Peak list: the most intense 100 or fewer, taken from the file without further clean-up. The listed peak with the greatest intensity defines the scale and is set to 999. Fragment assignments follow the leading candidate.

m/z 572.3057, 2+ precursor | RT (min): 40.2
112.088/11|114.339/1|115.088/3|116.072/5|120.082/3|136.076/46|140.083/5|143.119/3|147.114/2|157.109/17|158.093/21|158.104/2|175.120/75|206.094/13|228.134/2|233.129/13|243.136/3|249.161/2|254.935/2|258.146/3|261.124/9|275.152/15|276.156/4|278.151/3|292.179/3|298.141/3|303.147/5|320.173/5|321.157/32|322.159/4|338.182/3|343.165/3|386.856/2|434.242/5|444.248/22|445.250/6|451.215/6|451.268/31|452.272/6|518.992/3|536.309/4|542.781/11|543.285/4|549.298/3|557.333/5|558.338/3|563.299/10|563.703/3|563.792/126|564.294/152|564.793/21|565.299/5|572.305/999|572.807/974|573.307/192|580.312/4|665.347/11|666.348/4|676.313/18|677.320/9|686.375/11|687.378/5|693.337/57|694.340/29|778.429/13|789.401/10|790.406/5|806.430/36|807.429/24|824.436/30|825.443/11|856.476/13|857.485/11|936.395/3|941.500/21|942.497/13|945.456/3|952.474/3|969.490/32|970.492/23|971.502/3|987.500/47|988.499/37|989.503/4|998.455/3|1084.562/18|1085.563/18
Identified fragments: 175.120 (y1); 338.182 (y2); 451.268 (y3); 580.312 (y4); 824.436 (y6); 987.500 (y7); 320.173 (b2); 451.215 (b3); 564.294 (b4); 693.337 (b5); 806.430 (b6); 969.490 (b7); 157.109 (y1-H2O); 158.093 (y1-NH3); 321.157 (y2-NH3); 434.242 (y3-NH3); 303.147 (b2-NH3); 676.313 (b5-NH3); 789.401 (b6-NH3); 952.474 (b7-NH3); 292.179 (a2); 665.347 (a5); 778.429 (a6); 941.500 (a7); 563.299 (p-H2O++); 563.792 (p-NH3++); 572.305 (p++); 243.136 (int. LE); 112.088 (immonium R-NH3); 136.076 (immonium Y); 322.159 (y2-NH3 isotope); 452.272 (y3 isotope); 565.299 (b4 isotope); 572.807 (p++ isotope); 573.307 (p++ 2nd isotope); 666.348 (a5 isotope); 677.320 (b5-NH3 isotope); 694.340 (b5 isotope); 790.406 (b6-NH3 isotope); 807.429 (b6 isotope); 825.443 (y6 isotope); 942.497 (a7 isotope); 970.492 (b7 isotope); 971.502 (b7 2nd isotope); 988.499 (y7 isotope); 989.503 (y7 2nd isotope)
Suggested sequence: RYMLELYR, 99%
Mods: none; Molecular formula: C52H82N14O13S; Calculated mass: 1142.5906 Da; Precursor error: +5.4 ppm; Intensity explained: 92%; Bond coverage: 7 of 7; Protein's organism: Homo sapiens; Neutral mass: 1142.597 Da; Stretches of unproven order: none

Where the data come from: Species sampled: Homo sapiens. The fragmentation method was HCD.